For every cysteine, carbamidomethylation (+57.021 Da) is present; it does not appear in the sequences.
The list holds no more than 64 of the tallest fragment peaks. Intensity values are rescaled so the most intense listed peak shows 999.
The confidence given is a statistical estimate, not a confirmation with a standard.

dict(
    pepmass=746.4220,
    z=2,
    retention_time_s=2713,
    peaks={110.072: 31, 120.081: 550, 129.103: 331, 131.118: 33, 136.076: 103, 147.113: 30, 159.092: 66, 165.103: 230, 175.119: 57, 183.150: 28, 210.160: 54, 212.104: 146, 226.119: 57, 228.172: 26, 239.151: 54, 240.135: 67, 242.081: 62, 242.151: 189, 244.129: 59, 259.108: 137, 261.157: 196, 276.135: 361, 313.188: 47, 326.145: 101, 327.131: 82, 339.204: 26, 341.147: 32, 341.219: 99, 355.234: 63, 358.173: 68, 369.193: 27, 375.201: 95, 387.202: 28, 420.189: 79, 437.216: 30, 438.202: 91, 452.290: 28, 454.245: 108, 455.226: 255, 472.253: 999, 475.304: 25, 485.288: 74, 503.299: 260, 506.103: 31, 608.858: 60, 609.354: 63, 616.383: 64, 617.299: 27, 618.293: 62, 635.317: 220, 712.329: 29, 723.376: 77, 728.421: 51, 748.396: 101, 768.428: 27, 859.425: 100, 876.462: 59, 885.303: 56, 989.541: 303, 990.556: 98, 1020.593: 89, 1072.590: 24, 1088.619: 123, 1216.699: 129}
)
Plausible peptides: {"FQKVLQLYPNNK": 0.99}
Modifications: none | Protein match: Peptidyl-prolyl cis-trans isomerase FKBP4 (FKBP4, Q02790)
Assignments: y4 (472.253), immonium F (120.081), b2 (276.135), y1-H2O (129.103), y8 (989.541), b4 (503.299), y4-NH3 (455.226), y5 (635.317), y2 (261.157), internal-LQ (242.151), internal-PN (212.104), b2-NH3 (259.108), y10 (1216.699), y9 (1088.619), y4-H2O (454.245), immonium Y (136.076), internal-PNN (326.145), y6 (748.396), y7-NH3 (859.425), internal-VLQ (341.219), y3 (375.201), b8 (1020.593), b4-H2O (485.288), y3-NH3 (358.173), b5 (616.383), internal-LQL (355.234), y5-NH3 (618.293), y10^2 (608.858), y7 (876.462), y2-NH3 (244.129), y1 (147.113), b3-NH3 (387.202), internal-KV (228.172), a4 (475.304)

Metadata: Species of origin: Homo sapiens. Fragmentation used: HCD.